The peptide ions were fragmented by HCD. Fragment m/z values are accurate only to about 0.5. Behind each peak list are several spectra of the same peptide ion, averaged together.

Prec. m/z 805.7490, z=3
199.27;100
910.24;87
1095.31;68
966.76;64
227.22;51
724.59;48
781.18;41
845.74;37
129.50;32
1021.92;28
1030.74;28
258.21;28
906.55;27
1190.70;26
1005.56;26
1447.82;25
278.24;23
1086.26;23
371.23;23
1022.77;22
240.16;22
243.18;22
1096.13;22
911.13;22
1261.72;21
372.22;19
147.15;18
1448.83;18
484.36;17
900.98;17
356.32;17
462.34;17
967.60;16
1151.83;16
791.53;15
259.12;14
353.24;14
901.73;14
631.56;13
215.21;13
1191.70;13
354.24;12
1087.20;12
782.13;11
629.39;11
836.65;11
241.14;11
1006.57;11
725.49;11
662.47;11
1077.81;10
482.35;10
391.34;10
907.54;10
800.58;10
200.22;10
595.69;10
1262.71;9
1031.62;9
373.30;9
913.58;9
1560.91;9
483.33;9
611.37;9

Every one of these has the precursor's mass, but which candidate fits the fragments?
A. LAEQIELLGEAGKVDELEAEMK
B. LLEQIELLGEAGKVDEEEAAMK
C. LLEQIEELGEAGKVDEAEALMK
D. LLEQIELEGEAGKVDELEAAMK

LLEQIEELGEAGKVDEAEALMK, candidate C. Matched b and y fragment ions: 10 for A, 12 for B, 25 for C and 21 for D.

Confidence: almost certain, 99%
Peak assignments: {"y1": 147.15, "y2": 278.24, "y3": 391.34, "y4": 462.34, "y6": 662.47, "y7": 791.53, "y8": 906.55, "y9": 1005.56, "y11": 1190.70, "y12": 1261.72, "y12(2+)": 631.56, "y14": 1447.82, "y14(2+)": 724.59, "y15": 1560.91, "y15(2+)": 781.18, "y16(2+)": 845.74, "y17(2+)": 910.24, "y18(2+)": 966.76, "y19(2+)": 1030.74, "y20(2+)": 1095.31, "y21(2+)": 1151.83, "b2": 227.22, "b3": 356.32, "b4": 484.36, "y16-H2O(2+)": 836.65, "y17-H2O(2+)": 900.98, "y20-H2O(2+)": 1086.26, "a2": 199.27, "y8 iso1": 907.54, "y9 iso1": 1006.57, "y11 iso1": 1191.70, "y12 iso1": 1262.71, "y14 iso1": 1448.83}